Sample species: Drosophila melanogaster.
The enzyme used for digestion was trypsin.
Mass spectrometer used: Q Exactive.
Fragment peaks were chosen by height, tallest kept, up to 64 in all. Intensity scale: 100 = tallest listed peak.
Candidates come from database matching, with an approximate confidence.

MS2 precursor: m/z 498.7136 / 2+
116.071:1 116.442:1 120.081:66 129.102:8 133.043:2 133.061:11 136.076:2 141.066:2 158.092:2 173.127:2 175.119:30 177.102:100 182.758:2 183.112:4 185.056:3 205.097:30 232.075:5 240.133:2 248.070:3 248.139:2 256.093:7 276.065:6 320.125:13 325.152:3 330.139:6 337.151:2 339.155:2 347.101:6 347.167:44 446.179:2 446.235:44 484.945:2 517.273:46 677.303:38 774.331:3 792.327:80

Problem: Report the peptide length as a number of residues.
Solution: Residue count: 9.

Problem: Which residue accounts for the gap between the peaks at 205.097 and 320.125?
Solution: A gap of 115.028 fits aspartate (D), residue mass 115.027.

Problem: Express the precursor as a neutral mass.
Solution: Evaluating 2 × (m/z − 1.00728) gives 995.413 Da.

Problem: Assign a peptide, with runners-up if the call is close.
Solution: GFDC(+57.02)AVGDR
Match confidence: 0.99
Could also be: none found

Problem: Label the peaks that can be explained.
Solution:
* 120.081 = imm(F)
* 133.043 = imm(C(cam))
* 158.092 = y1-NH3
* 175.119 = y1
* 177.102 = a2
* 205.097 = b2
* 232.075 = int C(+57.02)A
* 248.070 = int DC(+57.02)-CO
* 276.065 = int DC(+57.02)
* 320.125 = b3
* 330.139 = y3-NH3
* 339.155 = y6++
* 347.101 = int DC(+57.02)A
* 347.167 = y3
* 446.235 = y4
* 517.273 = y5
* 677.303 = y6
* 792.327 = y7

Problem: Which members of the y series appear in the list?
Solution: y1, y3, y4, y5, y6 and y7.

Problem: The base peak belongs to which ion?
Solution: The signal at m/z 177.102 is annotated a2: the first 2 residues (GF), charge 1+, minus CO.